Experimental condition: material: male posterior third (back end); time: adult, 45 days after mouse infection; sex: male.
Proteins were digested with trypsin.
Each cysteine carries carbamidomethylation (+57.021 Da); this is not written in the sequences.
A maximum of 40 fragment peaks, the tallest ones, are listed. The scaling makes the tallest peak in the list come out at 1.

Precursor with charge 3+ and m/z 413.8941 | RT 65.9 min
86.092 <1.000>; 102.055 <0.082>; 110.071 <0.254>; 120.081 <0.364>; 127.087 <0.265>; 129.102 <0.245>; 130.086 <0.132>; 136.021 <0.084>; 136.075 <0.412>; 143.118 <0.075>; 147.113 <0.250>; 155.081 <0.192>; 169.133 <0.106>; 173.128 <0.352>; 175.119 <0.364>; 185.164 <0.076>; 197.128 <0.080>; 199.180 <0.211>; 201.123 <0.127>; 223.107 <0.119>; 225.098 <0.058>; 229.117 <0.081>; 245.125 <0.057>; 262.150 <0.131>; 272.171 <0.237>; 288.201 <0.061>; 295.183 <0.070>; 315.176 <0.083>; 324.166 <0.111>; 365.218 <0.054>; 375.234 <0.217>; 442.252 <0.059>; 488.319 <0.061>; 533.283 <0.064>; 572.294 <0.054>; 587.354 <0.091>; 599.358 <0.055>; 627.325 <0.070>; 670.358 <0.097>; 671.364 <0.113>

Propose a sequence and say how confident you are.
VSHIADELLSR 0.99

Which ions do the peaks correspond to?
175.12 is y1; 110.07 is imm. H; 375.23 is y3; 262.15 is y2; 324.17 is b3; 102.06 is imm. E; 533.28 is b10++; 488.32 is y4; 245.13 is y2-NH3

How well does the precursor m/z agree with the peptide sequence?
Error -1.2 ppm vs. calculated m/z 413.8946.

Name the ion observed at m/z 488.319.
Peak m/z 488.319 -> y4: the last 4 residues (LLSR), charge 1+.